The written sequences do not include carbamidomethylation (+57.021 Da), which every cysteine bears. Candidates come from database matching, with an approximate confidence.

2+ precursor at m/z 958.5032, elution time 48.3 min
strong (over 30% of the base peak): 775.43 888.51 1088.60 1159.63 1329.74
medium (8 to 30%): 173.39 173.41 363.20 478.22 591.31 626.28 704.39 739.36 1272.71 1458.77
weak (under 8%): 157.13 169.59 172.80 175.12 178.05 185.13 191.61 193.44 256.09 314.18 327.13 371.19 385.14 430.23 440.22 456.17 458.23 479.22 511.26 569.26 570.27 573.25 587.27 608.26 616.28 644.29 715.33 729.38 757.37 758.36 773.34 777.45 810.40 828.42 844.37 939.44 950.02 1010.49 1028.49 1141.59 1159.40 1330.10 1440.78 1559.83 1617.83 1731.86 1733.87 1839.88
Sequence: ALDGTEGLAEALAIIDSTR, 99%
Modified residues: none
Cleavages seen: 14 of 18
Neutral mass: 1914.992 Da
Residues whose order the peaks leave open: A1-L2, D3-G4, E10-A11, S17-T18
Assignments: 175.12 [y1]; 363.20 [y3]; 478.22 [y4]; 591.31 [y5]; 704.39 [y6]; 775.43 [y7]; 888.51 [y8]; 1088.60 [y10]; 1159.63 [y11]; 1272.71 [y12]; 1329.74 [y13]; 1458.77 [y14]; 1559.83 [y15]; 1731.86 [y17]; 185.13 [b2]; 458.23 [b5]; 587.27 [b6]; 644.29 [b7]; 757.37 [b8]; 828.42 [b9]; 1028.49 [b11]; 440.22 [b5-H2O]; 569.26 [b6-H2O]; 626.28 [b7-H2O]; 739.36 [b8-H2O]; 810.40 [b9-H2O]; 939.44 [b10-H2O]; 157.13 [a2]; 430.23 [a5]; 729.38 [a8]; 371.19 [int. EGLA]

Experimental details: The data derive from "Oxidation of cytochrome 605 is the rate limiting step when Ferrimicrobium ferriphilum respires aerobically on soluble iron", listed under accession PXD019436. Organism of origin: Ferrimicrobium acidiphilum DSM 19497. Recorded for this sample: run type: fraction series; strain: DSM 19497; material: cells; fraction: basic reverse phase fraction 11. The sample was digested using trypsin. Mass spectrometer Orbitrap Fusion, fragmentation HCD.